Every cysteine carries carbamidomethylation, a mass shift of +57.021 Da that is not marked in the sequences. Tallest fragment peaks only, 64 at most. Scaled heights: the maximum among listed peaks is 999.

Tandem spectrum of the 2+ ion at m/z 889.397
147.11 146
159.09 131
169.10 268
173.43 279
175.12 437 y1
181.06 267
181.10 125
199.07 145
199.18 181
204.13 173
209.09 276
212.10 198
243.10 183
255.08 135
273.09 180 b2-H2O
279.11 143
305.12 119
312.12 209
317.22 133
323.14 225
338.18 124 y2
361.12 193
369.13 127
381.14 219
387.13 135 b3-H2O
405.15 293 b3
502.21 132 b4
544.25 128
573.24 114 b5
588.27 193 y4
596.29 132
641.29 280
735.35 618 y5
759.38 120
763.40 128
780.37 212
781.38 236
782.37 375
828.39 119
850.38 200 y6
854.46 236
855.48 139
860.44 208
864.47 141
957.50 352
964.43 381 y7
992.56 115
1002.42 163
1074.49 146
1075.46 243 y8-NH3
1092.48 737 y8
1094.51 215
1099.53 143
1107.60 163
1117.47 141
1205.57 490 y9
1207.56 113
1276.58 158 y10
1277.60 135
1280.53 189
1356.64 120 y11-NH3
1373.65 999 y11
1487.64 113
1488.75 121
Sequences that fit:
#1 (ac)-M(ox)TNPAIQNDFSYYR (0.90)
PTMs: acetylation on the N-terminus and oxidation on M1
Elemental formula: C78H112N20O26S
Explained intensity: 40%
Bond coverage: 10 of 13
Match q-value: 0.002
Source protein: CYFIP-related Rac1 interactor B (Cyrib, Q921M7)
Taxon: Mus musculus
Observed mass: 1776.779 Da

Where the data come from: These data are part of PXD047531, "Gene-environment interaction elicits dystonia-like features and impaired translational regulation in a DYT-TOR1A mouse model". Source species: Mus musculus. Tissue lysed in RIPA buffer, acetone precipitated, reduced and alkylated, separated by SDS-PAGE, each lane cut into 15 slices and digested in-gel with trypsin; nanoLC-MS/MS on Orbitrap Fusion, 30 min C18 gradient, HCD, data-dependent label-free acquisition. Conditions of this sample: material: cerebral cortex; treatment: naive (no nerve injury); fraction: 5. Protease: trypsin. Recorded with HCD fragmentation (instrument: Orbitrap Fusion).